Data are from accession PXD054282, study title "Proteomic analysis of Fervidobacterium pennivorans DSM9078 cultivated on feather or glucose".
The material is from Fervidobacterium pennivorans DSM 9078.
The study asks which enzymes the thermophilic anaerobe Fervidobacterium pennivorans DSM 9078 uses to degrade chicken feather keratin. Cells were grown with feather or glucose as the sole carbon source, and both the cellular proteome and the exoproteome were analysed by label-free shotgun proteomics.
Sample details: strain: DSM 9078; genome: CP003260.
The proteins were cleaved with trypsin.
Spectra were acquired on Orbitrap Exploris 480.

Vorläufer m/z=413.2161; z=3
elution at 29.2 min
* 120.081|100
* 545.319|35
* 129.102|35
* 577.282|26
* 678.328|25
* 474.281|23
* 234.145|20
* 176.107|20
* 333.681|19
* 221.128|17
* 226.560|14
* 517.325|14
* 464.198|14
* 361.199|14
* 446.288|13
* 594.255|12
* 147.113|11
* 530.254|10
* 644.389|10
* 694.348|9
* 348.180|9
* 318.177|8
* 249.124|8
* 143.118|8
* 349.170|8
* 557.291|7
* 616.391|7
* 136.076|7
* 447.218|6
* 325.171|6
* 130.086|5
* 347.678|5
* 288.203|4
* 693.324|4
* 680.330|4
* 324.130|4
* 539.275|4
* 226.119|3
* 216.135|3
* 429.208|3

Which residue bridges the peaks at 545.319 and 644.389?
The gap is 99.070, which matches valine (V), residue mass 99.068.

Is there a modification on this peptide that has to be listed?
Yes, the following: oxidation on M7.

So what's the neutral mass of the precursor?
It comes to 1236.626 Da, via (m/z − 1.00728) × 3.

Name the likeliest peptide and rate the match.
RFGIAVM[Oxidation]EGNK
Chance of being right: 99%
Could also be: none

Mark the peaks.
120.081 (imm. F), 129.102 (y1-H2O+), 130.086 (y1-NH3+), 147.113 (y1+), 318.177 (y3+), 361.199 (b3+), 429.208 (y4-H2O+), 446.288 (a4+), 447.218 (y4+), 474.281 (b4+), 517.325 (a5+), 530.254 (y5-CH4SO+), 545.319 (b5+), 594.255 (y5+), 616.391 (a6+), 644.389 (b6+), 693.324 (y6+)

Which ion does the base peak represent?
The ion imm. F gives the peak at m/z 120.081; it corresponds to the immonium ion of phenylalanine.